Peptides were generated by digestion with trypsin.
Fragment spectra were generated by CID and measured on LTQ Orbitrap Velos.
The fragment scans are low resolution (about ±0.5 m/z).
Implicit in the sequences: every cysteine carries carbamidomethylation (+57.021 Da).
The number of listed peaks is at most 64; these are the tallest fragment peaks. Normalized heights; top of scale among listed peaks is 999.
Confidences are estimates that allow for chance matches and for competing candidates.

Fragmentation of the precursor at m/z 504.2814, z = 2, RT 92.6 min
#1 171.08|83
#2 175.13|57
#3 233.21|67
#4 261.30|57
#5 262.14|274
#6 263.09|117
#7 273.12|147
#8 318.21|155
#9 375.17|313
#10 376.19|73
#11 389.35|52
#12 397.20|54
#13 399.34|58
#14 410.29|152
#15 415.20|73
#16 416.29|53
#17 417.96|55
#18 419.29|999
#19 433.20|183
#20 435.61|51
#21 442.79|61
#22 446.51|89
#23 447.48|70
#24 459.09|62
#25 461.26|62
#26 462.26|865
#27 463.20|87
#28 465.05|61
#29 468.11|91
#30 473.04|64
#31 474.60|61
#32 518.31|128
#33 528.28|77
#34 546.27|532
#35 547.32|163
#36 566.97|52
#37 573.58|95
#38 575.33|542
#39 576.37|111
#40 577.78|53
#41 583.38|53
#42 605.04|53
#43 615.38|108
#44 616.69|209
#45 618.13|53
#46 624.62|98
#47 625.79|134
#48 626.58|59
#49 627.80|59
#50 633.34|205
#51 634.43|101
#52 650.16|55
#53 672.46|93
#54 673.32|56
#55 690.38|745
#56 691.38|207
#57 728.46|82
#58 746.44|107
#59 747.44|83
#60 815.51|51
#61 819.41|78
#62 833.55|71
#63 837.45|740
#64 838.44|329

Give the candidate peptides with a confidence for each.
{"GLFDLSISR": "99%"}

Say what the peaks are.
b2 at 171.08 | y1 at 175.13 | y2 at 262.14 | b3 at 318.21 | y3 at 375.17 | y3 isotope at 376.19 | b4-H2O at 415.20 | y7++ at 419.29 | b4 at 433.20 | y4 at 462.26 | y4 isotope at 463.20 | a5 at 518.31 | b5-H2O at 528.28 | b5 at 546.27 | b5 isotope at 547.32 | y5 at 575.33 | y5 isotope at 576.37 | b6-H2O at 615.38 | b6 at 633.34 | b6 isotope at 634.43 | y6 at 690.38 | y6 isotope at 691.38 | b7-H2O at 728.46 | b7 at 746.44 | b8-H2O at 815.51 | y7-H2O at 819.41 | b8 at 833.55 | y7 at 837.45 | y7 isotope at 838.44

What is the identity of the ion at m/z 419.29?
Peak at m/z 419.29, assigned y7++: the last 7 residues (FDLSISR), charge 2+.

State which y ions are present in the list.
y1, y2, y3, y4, y5, y6 and y7.

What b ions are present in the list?
b2, b3, b4, b5, b6, b7 and b8.